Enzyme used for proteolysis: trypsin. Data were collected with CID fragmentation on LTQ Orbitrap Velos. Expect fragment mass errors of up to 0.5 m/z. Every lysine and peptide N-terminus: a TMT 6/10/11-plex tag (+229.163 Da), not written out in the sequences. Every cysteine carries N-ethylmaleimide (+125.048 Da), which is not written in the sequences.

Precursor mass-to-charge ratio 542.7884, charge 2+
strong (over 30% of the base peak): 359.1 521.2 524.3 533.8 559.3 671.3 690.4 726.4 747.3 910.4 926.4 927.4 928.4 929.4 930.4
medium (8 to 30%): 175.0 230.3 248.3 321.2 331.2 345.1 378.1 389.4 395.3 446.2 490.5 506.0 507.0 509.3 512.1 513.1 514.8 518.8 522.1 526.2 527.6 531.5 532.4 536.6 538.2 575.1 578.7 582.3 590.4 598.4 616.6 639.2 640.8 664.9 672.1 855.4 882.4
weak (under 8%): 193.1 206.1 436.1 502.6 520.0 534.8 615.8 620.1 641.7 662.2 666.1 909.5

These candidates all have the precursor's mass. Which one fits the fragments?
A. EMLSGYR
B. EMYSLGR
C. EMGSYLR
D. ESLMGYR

D, namely ESLMGYR.

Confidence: 0.98
Explained peaks: y1 (175.0), a1 (331.2), b1 (359.1), y3-NH3 (378.1), y3 (395.3), b2 (446.2), y4 (526.2), precursor-H2O 2+ (533.8), b3 (559.3), y5 (639.2), b4 (690.4), y6 (726.4), b5 (747.3), a6 (882.4), b6 (910.4)